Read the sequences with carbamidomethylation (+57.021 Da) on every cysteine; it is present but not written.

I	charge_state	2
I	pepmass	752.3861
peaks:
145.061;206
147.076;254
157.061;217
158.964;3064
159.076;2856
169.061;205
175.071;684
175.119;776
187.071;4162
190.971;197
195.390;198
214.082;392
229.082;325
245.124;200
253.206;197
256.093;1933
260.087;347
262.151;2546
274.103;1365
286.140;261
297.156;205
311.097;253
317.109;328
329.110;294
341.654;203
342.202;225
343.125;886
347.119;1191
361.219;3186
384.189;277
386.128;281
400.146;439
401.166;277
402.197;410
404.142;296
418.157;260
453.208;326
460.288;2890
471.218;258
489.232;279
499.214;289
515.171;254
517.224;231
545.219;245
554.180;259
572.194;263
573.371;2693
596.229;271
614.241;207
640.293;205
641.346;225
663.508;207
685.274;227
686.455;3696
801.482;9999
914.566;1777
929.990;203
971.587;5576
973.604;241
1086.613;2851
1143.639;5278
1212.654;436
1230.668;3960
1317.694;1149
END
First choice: DASSGDGIDLLVVSR
Probability: 99%
PTMs: none; Chemical formula: C62H106N18O25; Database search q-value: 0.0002; Protein: Proteasome subunit beta (psmB1, A0A060HGL0); Position in protein: 174-188; Precursor neutral mass: 1502.758 Da; Residues whose order the peaks leave open: D1-A2
Fragment annotation:
- y7+, 801.482
- y9+, 971.587
- y11+, 1143.639
- b2+, 187.071
- y12+, 1230.668
- y6+, 686.455
- y3+, 361.219
- y4+, 460.288
- a2+, 159.076
- y10+, 1086.613
- y5+, 573.371
- y2+, 262.151
- b3-H2O+, 256.093
- y8+, 914.566
- b3+, 274.103
- internal SSGD, 347.119
- y13+, 1317.694
- b4-H2O+, 343.125
- y1+, 175.119
- internal SS, 175.071
- b5-H2O+, 400.146
- y12-H2O+, 1212.654
- internal SGD, 260.087
- internal SGDG, 317.109
- internal DGID, 401.166
- b7-H2O+, 572.194
- internal DGI, 286.140
- b5+, 418.157
- internal SS-CO, 147.076
- b6-H2O+, 515.171
- b8-H2O+, 685.274
- internal IDL, 342.202
- internal SS-H2O, 157.061
- internal SG, 145.061
- b2-H2O+, 169.061
- y2-NH3+, 245.124

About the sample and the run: The sample comes from Nitrososphaera viennensis EN76. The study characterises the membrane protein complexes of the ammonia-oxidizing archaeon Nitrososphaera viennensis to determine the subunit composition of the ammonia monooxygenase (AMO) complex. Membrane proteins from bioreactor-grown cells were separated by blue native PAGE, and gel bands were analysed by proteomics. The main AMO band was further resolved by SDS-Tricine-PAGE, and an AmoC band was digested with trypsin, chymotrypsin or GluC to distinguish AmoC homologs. Sample conditions: strain: EN76; material: membrane fraction; medium: freshwater medium with ammonium chloride and pyruvate; setting: continuous bioreactor culture; extract: n-dodecyl-beta-D-maltoside solubilised membrane proteins, gel bands. Proteolysis was carried out with trypsin. Acquisition instrument: Q Exactive HF. The peak lists were processed by MaxQuant, which moves fragments of known charge to their 1+ m/z.